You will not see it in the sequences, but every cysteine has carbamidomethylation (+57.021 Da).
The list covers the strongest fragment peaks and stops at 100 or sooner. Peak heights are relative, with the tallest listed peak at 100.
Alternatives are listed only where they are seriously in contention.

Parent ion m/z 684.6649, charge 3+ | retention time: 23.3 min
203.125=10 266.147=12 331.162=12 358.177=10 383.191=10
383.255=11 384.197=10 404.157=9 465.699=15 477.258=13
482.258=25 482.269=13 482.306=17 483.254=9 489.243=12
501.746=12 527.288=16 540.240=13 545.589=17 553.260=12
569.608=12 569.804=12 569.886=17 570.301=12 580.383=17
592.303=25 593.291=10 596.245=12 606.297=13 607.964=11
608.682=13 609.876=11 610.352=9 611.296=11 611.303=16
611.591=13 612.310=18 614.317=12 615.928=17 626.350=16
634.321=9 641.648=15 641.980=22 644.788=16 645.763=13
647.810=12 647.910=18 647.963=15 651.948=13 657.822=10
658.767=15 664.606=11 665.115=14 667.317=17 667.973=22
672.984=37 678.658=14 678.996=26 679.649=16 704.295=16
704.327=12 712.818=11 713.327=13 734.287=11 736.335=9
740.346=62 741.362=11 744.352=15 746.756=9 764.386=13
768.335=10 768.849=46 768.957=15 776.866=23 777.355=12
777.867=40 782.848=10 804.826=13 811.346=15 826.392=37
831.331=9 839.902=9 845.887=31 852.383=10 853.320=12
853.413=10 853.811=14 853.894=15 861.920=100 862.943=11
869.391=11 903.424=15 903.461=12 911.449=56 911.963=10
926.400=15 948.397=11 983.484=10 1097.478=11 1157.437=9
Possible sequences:
#1 ETVAVKPTENNEEEFTSK [almost certain, 99%]
Error: +1.6 ppm | Intensity explained: 33% | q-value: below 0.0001
Fragment matches:
  482.258 y4
  611.303 y5
  740.346 y6
  869.391 y7
  1097.478 y9
  712.818 y12²⁺
  776.866 y13²⁺
  826.392 y14²⁺
  861.920 y15²⁺
  911.449 y16²⁺
  641.648 y17³⁺
  592.303 b11²⁺
  593.291 y5-H2O
  540.240 y9-H2O²⁺
  704.295 y12-NH3²⁺
  853.413 y15-NH3²⁺
  383.191 b4-H2O
  610.352 b6-H2O
  647.810 b12-H2O²⁺
  777.355 b14-NH3²⁺
  678.658 precursor-H2O³⁺
  678.996 precursor-NH3³⁺
  641.980 y17³⁺ M+1

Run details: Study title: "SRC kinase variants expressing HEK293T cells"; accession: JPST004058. Organism of origin: Homo sapiens. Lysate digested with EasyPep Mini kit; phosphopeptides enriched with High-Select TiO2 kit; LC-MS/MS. Recorded for this sample: strain: HEK293T; material: cell lysate; extract: TiO2 phosphopeptide enrichment. Protease used: trypsin.